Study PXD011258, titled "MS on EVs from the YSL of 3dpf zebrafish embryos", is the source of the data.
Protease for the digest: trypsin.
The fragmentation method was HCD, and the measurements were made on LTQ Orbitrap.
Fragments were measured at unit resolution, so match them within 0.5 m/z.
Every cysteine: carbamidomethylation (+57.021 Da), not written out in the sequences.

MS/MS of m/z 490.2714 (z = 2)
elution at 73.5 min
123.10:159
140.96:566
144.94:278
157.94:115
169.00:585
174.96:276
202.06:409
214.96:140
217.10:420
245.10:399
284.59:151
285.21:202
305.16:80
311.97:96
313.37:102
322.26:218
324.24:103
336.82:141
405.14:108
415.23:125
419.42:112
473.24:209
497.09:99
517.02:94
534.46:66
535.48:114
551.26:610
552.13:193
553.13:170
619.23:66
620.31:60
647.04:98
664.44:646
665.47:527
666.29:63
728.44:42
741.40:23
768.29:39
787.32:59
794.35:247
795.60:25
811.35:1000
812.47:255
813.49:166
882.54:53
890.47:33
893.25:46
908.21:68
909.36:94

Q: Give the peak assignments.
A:
ion	m/z
y1 +R	174.96
y2 +F	322.26
y4 +TQ	551.26
y5 +L	664.44
y6 +F	811.35
b2 +AP	169.00
y1-NH3	157.94
y2-NH3	305.16
y6-NH3	794.35
y7-H2O	890.47
b7-H2O	787.32
a2	140.96
y4 isotope	552.13
y6 isotope	812.47

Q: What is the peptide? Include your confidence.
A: APFLTQFR
Probability: 99%

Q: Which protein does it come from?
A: Teneurin-3 (tenm3, Q9W7R4), residues 914 to 921.

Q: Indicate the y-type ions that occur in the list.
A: y1, y2, y4, y5 and y6.